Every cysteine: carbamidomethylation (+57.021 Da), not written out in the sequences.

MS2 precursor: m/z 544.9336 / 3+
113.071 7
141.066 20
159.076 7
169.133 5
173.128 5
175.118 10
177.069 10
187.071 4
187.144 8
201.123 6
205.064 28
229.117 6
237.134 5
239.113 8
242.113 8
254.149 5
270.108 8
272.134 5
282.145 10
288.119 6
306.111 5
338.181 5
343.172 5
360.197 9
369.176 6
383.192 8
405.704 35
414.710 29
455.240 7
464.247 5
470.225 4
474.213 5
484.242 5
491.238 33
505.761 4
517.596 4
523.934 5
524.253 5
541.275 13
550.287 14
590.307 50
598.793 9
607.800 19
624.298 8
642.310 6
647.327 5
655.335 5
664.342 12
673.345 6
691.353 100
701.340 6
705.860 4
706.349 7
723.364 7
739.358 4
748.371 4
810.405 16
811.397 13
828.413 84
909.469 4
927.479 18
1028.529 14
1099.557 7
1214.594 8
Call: M[Oxidation]GTLDATVHTVMANR 99%
Modified residues: oxidation on M1
Chemical formula: C66H113N21O23S2
Theoretical neutral mass: 1631.7760 Da
Bonds covered: 12 of 14
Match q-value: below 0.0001
Protein match: protein disulfide-isomerase (MEDL_3783, A0A8S3PWP0)
Residues: 70-84
Taxon: Mytilus edulis
Observed mass: 1631.779 Da
Residues whose order the peaks leave open: M1-G2, A13-N14
Interpreted peaks:
- b2-CH4SO, 141.066
- internal GT, 159.076
- internal TV-CO, 173.128
- y1, 175.118
- a2, 177.069
- internal DA, 187.071
- internal TV, 201.123
- b2, 205.064
- internal LD, 229.117
- internal VH, 237.134
- internal HT, 239.113
- b3-CH4SO, 242.113
- internal DAT-H2O, 270.108
- y2-NH3, 272.134
- internal DAT, 288.119
- b3, 306.111
- internal TVH, 338.181
- y3-NH3, 343.172
- y3, 360.197
- y7-H2O 2+, 405.704
- y7 2+, 414.710
- y8-H2O 2+, 455.240
- y8 2+, 464.247
- b5-CH4SO, 470.225
- y4-NH3, 474.213
- y4, 491.238
- y9-H2O 2+, 505.761
- y10 2+, 550.287
- y5, 590.307
- y11-H2O 2+, 598.793
- y11 2+, 607.800
- b7-CH4SO, 642.310
- y12-H2O 2+, 655.335
- y12 2+, 664.342
- y6-H2O, 673.345
- y6, 691.353
- y13-H2O 2+, 705.860
- y13-NH3 2+, 706.349
- y7-H2O, 810.405
- y7, 828.413
- y8-H2O, 909.469
- y8, 927.479
- y9, 1028.529
- y10, 1099.557
- y11, 1214.594

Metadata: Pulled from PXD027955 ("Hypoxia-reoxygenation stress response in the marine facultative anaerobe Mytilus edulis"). Organism: Mytilus edulis. Sample conditions: material: digestive gland mitochondria; extract: phosphoprotein enrichment; treatment: hypoxia-reoxygenation (10 min anoxia, 15 min reoxygenation). Enzyme used for proteolysis: trypsin. The peptides were measured on Q Exactive.